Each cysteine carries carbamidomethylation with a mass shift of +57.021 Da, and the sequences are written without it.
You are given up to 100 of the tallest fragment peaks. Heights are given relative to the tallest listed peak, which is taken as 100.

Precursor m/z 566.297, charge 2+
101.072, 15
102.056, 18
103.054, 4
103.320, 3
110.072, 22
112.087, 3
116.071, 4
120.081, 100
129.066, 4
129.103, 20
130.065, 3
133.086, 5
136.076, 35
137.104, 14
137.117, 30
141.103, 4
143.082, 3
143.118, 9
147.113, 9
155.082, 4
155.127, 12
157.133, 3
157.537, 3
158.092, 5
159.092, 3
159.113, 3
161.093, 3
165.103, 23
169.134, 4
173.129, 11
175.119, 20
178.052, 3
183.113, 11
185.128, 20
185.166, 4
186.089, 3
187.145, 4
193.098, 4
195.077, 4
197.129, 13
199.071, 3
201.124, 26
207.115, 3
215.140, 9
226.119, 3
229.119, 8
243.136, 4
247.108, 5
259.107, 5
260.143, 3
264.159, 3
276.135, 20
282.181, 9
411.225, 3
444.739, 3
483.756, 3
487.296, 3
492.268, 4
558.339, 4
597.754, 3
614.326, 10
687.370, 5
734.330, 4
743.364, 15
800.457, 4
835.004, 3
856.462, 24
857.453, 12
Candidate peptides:
1. FQIEANFPR[Label:13C(6)15N(4)]: confident, 99%
Modified residues: a heavy SILAC label on R9; Formula: C46[13C]6H76N10[15N]4O14; Backbone bonds with an ion: 5 of 8; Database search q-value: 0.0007; From protein: FAS-associated factor 2 (FAF2, Q96CS3); Protein positions: 401-409; Residues whose order the peaks leave open: F1-Q2, A5-F7
Ions assigned: y1 (185.128); y2 (282.181); y5 (614.326); y6 (743.364); y7 (856.462); b2 (276.135); y8-H2O 2+ (483.756); b2-NH3 (259.107); Q immonium (101.072); E immonium (102.056); F immonium (120.081)

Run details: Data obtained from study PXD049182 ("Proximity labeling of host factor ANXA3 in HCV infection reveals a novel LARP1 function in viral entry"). Sample details: organism: Homo sapiens; hepatitis C virus; strain: Huh7.5; material: cell lysate streptavidin pull-down; extract: biotinylated proteins, streptavidin enrichment, in-gel trypsin digest. Digest: trypsin. Note that the data were acquired on Q Exactive with HCD fragmentation.